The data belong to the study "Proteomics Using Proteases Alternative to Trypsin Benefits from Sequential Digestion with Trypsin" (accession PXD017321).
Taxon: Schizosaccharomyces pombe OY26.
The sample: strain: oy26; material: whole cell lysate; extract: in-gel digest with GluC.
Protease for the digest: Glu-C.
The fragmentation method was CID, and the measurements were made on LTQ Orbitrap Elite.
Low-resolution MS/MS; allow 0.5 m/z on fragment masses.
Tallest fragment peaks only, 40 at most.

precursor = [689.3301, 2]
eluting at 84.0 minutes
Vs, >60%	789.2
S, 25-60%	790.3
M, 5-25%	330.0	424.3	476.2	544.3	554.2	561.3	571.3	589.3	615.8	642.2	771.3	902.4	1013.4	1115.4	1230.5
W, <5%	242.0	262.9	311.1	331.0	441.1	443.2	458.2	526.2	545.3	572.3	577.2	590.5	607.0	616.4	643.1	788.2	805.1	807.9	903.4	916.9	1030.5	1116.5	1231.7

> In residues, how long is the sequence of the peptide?
It has 12 residues.

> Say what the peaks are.
262.9 → y2
330.0 → b3-18
458.2 → b4-18
476.2 → b4
561.3 → a5
571.3 → b5-18
577.2 → y5
589.3 → b5
771.3 → y7-18
789.2 → y7
790.3 → y7 iso1
902.4 → y8
903.4 → y8 iso1
1013.4 → y9-17
1030.5 → y9
1115.4 → b10
1116.5 → b10 iso1

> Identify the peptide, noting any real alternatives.
1. FSIQIPDKDADE	0.99

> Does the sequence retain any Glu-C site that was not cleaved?
Missed sites: 0.